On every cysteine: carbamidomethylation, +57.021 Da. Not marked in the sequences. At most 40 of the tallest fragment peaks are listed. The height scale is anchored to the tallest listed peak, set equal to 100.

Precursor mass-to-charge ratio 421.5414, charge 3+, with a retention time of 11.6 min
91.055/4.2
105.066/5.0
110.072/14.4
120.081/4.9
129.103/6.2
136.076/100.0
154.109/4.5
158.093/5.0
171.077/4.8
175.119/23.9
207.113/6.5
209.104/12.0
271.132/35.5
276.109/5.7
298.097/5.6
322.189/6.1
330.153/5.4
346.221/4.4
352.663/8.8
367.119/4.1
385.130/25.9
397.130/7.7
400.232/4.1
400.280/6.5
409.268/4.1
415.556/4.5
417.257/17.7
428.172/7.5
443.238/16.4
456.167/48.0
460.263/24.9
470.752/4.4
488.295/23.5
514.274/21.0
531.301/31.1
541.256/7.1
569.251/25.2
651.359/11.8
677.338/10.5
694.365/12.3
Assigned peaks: 175.12 y1 +R, 346.22 y2 +K[Carbamyl], 460.26 y3 +N, 531.30 y4 +A, 694.37 y5 +Y, 385.13 b3 +SCH, 456.17 b4 +A, 569.25 b5 +I, 158.09 y1-NH3, 443.24 y3-NH3, 514.27 y4-NH3, 677.34 y5-NH3, 367.12 b3-H2O, 428.17 a4, 541.26 a5, 209.10 int HA, 298.10 int CH, 322.19 int HAI, 110.07 imm(H), 136.08 imm(Y)
Best match: SCHAIYANK[Carbamyl]R (0.90)
Modifications: carbamylation on K9
Chemical formula: C52H83N19O16S
Theoretical neutral mass: 1261.5986 Da
Matched intensity: 70%
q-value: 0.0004
Species: Candidatus Nitrospira
Observed mass: 1261.602 Da

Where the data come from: The sample is from Candidatus Nitrospira inopinata. enzyme=trypsin. Tandem mass spectra were obtained on Q Exactive HF by means of HCD fragmentation.